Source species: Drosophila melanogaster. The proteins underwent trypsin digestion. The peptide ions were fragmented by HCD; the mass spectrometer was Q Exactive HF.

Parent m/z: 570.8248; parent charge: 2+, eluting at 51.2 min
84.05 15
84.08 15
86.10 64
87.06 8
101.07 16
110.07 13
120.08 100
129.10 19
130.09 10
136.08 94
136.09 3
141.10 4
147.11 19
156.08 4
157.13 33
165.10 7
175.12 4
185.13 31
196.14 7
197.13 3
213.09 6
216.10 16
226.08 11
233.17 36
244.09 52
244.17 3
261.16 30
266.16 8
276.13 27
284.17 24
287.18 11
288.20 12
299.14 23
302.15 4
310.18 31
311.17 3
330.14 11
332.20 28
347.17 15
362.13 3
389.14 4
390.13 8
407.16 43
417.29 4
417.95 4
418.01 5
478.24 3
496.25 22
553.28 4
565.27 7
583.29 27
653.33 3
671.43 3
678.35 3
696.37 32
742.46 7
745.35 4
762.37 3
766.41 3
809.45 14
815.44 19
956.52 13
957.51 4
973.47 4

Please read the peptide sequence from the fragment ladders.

For precursor m/z 570.8248 and charge 2+: neutral mass 1139.635 Da.

The y ladder begins at 19.018 (water plus a proton) and is read from the C-terminus:
y1 147.11: +128.09 = K
y2 284.17: +137.06 = H
y4 496.25: +212.08 = possibly D + P
y5 583.29: +87.04 = S
y6 696.37: +113.08 = L/I
y7 809.45: +113.08 = L/I
y8 956.52: +147.07 = F
MH+ exceeds the last y ion by 184.12, corresponding to possibly A + L/I

Start at 1.007 (a proton) and follow the b series from the N-terminus:
b2 185.13: +184.12 = possibly A + L/I
b3 332.20: +147.07 = F
b? 742.46: +410.26 = residues left unassigned
End of the b ladder to MH+ - H2O: 380.17 = residues left unassigned

Across the two ladders, b 742.46 to the complement of y 496.25: 97.06 = P
Across the two ladders, b 742.46 to the complement of y 284.17: 115.02 = D

The steps fix [gap 184.12]FLLSPDHK, where a mass stands for residues that they leave open. Any L could be I.

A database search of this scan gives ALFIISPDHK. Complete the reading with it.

184.12 Da is AL, whose residues add up to 184.121.
The peptide's calculated mass is 1139.634 Da.

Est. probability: 0.99
Marked peaks:
y1	147.11
y2	284.17
y4	496.25
y5	583.29
y6	696.37
y7	809.45
y8	956.52
b2	185.13
b3	332.20
b7	742.46
y1-H2O	129.10
y1-NH3	130.09
y2-H2O	266.16
y4-H2O	478.24
y5-H2O	565.27
y6-H2O	678.35
a2	157.13
int PD	213.09
int LF-CO	233.17
int LF	261.16
Imm-K-NH3	84.08
Imm-L/I	86.10
Imm-H	110.07
Imm-F	120.08